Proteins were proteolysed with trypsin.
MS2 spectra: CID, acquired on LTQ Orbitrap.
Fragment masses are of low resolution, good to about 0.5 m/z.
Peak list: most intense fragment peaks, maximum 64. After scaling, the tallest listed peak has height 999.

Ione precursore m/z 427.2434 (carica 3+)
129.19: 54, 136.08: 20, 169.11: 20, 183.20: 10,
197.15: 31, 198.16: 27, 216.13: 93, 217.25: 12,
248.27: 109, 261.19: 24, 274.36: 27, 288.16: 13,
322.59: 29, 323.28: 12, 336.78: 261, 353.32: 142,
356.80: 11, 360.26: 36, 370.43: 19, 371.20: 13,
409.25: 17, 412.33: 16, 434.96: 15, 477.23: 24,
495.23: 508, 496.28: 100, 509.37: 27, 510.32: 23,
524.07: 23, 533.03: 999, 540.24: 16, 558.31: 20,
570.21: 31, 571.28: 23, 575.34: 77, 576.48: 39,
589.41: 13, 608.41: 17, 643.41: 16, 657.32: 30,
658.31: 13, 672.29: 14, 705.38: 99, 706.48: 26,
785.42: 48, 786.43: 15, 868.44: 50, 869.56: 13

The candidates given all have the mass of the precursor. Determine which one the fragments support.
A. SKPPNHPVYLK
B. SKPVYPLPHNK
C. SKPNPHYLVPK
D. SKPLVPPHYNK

Choice B, SKPVYPLPHNK. The b and y ions that match come to 5 for A, 17 for B, 4 for C and 6 for D.

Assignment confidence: 99%
Ion assignments:
533.03  y9++
495.23  y4+
336.78  b6++
353.32  y6++
248.27  y4++
496.28  y4+ isotope
705.38  y6+
216.13  b2+
575.34  b5+
868.44  y7+
785.42  b7+
576.48  b5+ isotope
706.48  y6+ isotope
477.23  y4-H2O+
261.19  y2+
786.43  b7+ isotope
869.56  y7+ isotope